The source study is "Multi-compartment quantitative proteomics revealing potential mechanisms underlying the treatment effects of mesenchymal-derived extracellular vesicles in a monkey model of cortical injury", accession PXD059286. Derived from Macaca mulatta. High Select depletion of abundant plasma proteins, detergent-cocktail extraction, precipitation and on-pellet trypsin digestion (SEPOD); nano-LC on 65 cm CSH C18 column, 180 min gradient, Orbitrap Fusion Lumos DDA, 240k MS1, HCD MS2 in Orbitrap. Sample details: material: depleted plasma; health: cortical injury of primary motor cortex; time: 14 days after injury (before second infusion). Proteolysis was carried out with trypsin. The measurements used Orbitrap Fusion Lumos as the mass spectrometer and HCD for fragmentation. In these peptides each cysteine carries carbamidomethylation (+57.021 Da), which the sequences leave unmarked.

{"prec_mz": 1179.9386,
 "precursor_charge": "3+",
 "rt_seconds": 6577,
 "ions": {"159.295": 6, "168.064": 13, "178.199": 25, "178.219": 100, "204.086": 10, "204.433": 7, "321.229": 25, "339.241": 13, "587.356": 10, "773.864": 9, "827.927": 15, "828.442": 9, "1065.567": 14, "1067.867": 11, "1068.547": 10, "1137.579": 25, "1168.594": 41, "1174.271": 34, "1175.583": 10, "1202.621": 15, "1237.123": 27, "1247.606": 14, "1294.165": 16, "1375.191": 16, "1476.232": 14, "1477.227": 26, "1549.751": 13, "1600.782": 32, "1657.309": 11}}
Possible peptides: {"KPITFSDYIHPVCLPDRETAASLFQAGYKGR": "low, 60%"}
Measured neutral mass: 3536.794 Da
Fragment ions:
y21²⁺: 1168.594
precursor-NH3³⁺: 1174.271
y22²⁺: 1237.123
b3-H2O: 321.229
y24²⁺: 1375.191
y15²⁺: 827.927
b10: 1202.621
b9: 1065.567
y26²⁺: 1476.232
b3: 339.241
y27²⁺: 1549.751
b5: 587.356